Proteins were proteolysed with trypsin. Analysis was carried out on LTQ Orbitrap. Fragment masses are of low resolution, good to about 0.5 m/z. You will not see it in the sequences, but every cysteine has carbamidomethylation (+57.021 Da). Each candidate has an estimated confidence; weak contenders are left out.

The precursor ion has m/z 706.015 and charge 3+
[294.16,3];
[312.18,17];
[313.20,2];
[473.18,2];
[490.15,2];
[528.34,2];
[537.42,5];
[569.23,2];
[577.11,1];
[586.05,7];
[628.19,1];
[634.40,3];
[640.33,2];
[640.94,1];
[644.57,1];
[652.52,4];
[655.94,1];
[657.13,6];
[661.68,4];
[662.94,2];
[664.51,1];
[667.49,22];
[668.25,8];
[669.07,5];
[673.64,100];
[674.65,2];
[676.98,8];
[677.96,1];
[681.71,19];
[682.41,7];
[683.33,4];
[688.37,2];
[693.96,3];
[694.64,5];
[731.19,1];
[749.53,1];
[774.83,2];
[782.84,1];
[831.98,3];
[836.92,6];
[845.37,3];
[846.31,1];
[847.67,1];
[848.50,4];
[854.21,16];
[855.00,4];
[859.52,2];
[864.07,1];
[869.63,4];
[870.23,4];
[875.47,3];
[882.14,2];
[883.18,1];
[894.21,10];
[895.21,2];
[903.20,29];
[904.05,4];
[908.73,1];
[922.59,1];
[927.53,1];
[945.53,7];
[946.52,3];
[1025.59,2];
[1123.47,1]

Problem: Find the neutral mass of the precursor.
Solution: 2115.023 Da, obtained as 3 × (m/z − 1.00728).

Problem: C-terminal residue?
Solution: R, arginine.

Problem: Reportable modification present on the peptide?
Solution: Yes, list acetylation on the N-terminus and phosphorylation on S8.

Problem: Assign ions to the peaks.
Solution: 312.18 (y2 +HR), 652.52 (y5 +KPD), 682.41 (b6), 845.37 (b15(2+)), 903.20 (b16(2+) +D), 294.16 (y2-H2O), 634.40 (y5-H2O), 854.21 (b16-H3PO4(2+)), 894.21 (b16-H2O(2+)), 673.64 (precursor-H3PO4(3+)), 683.33 (b6 iso1)

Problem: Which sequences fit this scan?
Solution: (ac)-SSHTNLPS(ph)PKPVPKPDHR
How sure: very high

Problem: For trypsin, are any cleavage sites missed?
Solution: Missed cleavages: none.

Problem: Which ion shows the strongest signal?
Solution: m/z 673.64 is labelled precursor-H3PO4(3+), which refers to the whole peptide after loss of phosphoric acid.